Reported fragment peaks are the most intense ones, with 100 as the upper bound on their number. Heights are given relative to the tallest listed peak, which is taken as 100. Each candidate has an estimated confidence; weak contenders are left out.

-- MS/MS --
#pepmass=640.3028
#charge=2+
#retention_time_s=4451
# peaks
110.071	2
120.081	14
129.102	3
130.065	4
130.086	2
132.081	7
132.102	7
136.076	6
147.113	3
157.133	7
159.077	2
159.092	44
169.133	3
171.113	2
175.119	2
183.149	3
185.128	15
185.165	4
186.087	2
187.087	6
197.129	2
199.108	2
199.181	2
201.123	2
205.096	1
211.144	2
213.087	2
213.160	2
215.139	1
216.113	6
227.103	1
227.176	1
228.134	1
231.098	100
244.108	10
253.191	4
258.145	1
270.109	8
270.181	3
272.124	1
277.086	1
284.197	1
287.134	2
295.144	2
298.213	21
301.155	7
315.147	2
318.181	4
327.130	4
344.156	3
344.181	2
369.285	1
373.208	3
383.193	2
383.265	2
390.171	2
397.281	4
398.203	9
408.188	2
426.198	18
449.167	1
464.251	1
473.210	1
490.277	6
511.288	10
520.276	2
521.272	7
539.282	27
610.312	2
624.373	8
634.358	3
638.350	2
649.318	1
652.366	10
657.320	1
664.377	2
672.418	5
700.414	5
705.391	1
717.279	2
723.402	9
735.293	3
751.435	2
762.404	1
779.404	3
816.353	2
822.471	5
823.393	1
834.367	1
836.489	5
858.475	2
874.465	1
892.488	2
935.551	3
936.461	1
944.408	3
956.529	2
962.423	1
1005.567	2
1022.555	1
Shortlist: {"TGQGFEDVAGWL": "90%"}
PTMs: none
Molecular formula: C58H82N14O19
Monoisotopic mass: 1278.5881 Da
Mass error: +2.3 ppm
Cleavages seen: 7 of 11
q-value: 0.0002
From protein: Hydrogenase nickel incorporation protein HypB (hypB, A0A857DIQ1)
Position in protein: 200-211
Organism: Dehalobacter restrictus
Neutral mass: 1278.591 Da
Specificity: one end was not made by the enzyme
Fragment assignments:
120.08	immonium F
132.10	y1
159.08	b2
159.09	immonium W
270.11	b3-NH3
287.13	b3
318.18	y2
327.13	b4-NH3
344.16	b4
473.21	b5-H2O
717.28	b7-H2O
735.29	b7
816.35	b8-H2O
834.37	b8
944.41	b10-H2O
962.42	b10

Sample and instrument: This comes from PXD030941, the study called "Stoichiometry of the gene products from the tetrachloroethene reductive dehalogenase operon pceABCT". The sample analysed here came from Dehalobacter restrictus. The protease here was trypsin. Acquisition details: instrument Orbitrap Exploris 480, fragmentation HCD.